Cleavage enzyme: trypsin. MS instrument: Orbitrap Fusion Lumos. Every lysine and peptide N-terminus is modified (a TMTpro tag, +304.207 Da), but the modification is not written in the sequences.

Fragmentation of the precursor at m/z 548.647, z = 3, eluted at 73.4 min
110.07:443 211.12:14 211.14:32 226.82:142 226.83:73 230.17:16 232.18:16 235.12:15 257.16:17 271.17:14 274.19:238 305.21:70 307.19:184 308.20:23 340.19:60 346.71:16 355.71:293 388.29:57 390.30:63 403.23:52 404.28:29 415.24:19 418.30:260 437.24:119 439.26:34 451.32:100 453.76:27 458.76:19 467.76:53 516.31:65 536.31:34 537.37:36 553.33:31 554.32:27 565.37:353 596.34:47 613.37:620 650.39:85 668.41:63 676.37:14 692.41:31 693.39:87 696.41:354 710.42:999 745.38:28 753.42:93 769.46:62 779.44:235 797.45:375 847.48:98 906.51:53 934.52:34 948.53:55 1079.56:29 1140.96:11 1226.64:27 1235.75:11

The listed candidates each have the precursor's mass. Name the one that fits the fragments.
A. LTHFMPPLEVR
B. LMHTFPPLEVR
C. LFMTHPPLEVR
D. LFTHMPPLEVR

Pick C, LFMTHPPLEVR.

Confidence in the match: 0.99
Annotated peaks:
mz,ion
274.19,y2
403.23,y3
516.31,y4
613.37,y5
307.19,y5(2+)
710.42,y6
355.71,y6(2+)
847.48,y7
948.53,y8
1079.56,y9
1226.64,y10
418.30,b1
565.37,b2
696.41,b3
797.45,b4
934.52,b5
467.76,b5(2+)
257.16,y2-17
596.34,y5-17
692.41,y6-18
693.39,y6-17
346.71,y6-18(2+)
415.24,y7-18(2+)
779.44,b4-18
458.76,b5-18(2+)
390.30,a1
537.37,a2
668.41,a3
769.46,a4
906.51,a5
211.14,internal PL
235.12,internal HP
308.20,internal PPL
340.19,internal PLE
437.24,internal PPLE
439.26,internal PLEV
536.31,internal PPLEV
110.07,imm H
305.21,intact tag